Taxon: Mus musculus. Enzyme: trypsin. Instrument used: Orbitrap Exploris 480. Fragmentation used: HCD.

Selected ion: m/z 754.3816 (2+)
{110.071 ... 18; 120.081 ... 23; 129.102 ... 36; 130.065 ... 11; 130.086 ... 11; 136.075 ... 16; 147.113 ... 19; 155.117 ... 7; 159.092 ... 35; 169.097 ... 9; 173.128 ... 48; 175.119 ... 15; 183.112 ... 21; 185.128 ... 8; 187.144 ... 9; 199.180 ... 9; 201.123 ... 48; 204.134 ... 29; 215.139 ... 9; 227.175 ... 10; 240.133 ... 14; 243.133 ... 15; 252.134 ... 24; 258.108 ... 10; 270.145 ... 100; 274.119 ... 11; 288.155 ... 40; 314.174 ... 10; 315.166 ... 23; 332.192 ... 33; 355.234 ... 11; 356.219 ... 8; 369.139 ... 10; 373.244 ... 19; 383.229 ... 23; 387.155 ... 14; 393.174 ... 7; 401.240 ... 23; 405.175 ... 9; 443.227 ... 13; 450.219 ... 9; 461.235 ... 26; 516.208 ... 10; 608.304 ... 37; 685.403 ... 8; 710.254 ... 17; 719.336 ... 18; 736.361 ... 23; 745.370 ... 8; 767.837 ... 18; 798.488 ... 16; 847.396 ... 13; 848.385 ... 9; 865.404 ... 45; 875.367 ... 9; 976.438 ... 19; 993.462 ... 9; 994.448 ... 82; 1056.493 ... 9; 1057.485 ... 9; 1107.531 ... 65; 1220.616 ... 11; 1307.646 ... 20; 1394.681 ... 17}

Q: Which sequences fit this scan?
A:
- ISSLLEEQFQ(deam)QGK 0.98

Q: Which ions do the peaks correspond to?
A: 147.113 (y1), 204.134 (y2), 332.192 (y3), 461.235 (y4), 608.304 (y5), 736.361 (y6), 865.404 (y7), 994.448 (y8), 1107.531 (y9), 1220.616 (y10), 1307.646 (y11), 1394.681 (y12), 201.123 (b2), 288.155 (b3), 401.240 (b4), 129.102 (y1-H2O), 130.086 (y1-NH3), 315.166 (y3-NH3), 443.227 (y4-H2O), 719.336 (y6-NH3), 847.396 (y7-H2O), 848.385 (y7-NH3), 976.438 (y8-H2O), 183.112 (b2-H2O), 270.145 (b3-H2O), 383.229 (b4-H2O), 173.128 (a2), 373.244 (a4), 199.180 (internal-LL-CO), 215.139 (internal-LE-CO), 227.175 (internal-LL), 243.133 (internal-LE), 258.108 (internal-EQ), 356.219 (internal-LLE), 405.175 (internal-EQF), 120.081 (Imm-F)

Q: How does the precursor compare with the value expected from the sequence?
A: Against the calculated m/z of 754.3856, the error is -5.3 ppm.

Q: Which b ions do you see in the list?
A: b2, b3 and b4.

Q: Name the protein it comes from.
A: Small ribosomal subunit protein eS8 (Rps8, P62242), residues 158 to 170.